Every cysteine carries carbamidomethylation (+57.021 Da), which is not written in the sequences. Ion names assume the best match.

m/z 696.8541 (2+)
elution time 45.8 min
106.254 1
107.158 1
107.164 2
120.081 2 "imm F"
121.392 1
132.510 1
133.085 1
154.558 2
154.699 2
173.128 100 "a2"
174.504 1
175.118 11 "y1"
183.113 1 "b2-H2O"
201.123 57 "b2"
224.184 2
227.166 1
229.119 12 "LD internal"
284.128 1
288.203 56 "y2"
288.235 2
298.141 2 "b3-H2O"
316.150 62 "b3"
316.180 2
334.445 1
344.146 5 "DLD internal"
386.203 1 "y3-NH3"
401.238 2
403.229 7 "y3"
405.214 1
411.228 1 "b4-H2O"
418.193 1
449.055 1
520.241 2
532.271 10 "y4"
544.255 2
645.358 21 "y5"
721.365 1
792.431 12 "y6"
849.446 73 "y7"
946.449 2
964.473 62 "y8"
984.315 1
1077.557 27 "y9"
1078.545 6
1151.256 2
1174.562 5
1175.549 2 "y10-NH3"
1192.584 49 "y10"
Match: SLDLDGFLEDLR
ID confidence: 99%
Alternatives: none found
Elemental formula: C61H97N15O22
Precursor mass error: +0.3 ppm
Species: Periplaneta americana

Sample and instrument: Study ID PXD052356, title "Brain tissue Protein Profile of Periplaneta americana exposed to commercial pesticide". Sample origin: Periplaneta americana. The digesting enzyme was trypsin. Instrument: Q Exactive (fragmentation by HCD).